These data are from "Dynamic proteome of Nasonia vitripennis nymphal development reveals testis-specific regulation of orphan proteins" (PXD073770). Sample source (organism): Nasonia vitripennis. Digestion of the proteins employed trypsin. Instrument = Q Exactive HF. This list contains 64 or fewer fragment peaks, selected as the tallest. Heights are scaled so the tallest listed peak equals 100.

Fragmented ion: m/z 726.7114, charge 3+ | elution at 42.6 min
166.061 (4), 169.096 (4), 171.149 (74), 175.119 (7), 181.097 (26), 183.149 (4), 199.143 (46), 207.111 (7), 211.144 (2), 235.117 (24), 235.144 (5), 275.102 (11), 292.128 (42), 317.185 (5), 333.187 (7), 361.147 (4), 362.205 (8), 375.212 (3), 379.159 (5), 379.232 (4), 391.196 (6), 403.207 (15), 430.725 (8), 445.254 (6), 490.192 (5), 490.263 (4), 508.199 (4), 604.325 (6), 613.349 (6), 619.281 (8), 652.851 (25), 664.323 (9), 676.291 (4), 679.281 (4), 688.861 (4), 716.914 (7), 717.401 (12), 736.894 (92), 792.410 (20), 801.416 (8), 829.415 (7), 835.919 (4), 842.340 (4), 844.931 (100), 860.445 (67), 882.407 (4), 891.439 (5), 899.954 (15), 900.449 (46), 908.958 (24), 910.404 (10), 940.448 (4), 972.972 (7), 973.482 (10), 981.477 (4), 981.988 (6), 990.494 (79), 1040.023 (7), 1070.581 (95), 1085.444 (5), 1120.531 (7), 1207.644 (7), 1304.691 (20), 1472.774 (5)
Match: VVYQSEPAPHPIPVTTEGTR
P(correct): 0.99
Modifications: none; Molecular formula: C97H152N26O31; Mass error: +0.3 ppm; Matched intensity: 84%; Stretches of unproven order: P7-A8, P11-I12, P13-V14, T15-E17, G18-T19
Fragment assignments: y16++ = 844.931 | y10 = 1070.581 | y14++ = 736.894 | y18++ = 990.494 | a2 = 171.149 | y8 = 860.445 | b2 = 199.143 | y17-NH3++ = 900.449 | YQ internal = 292.128 | y12++ = 652.851 | y17++ = 908.958 | PH internal = 235.117 | y12 = 1304.691 | y15-H2O++ = 792.410 | y17-H2O++ = 899.954 | PAPH internal = 403.207 | y6 = 664.323 | b3 = 362.205 | y15++ = 801.416 | y8++ = 430.725 | y3 = 333.187 | y11 = 1207.644 | y19++ = 1040.023 | y1 = 175.119 | VYQ internal = 391.196 | y18-NH3++ = 981.988 | y11++ = 604.325 | PHPI internal = 445.254 | y14 = 1472.774 | YQS internal = 379.159 | y16-H2O++ = 835.919 | PI-CO internal = 183.149 | YQS-H2O internal = 361.147 | YQSE internal = 508.199 | y18-H2O++ = 981.477 | b4 = 490.263 | PA internal = 169.096 | PI internal = 211.144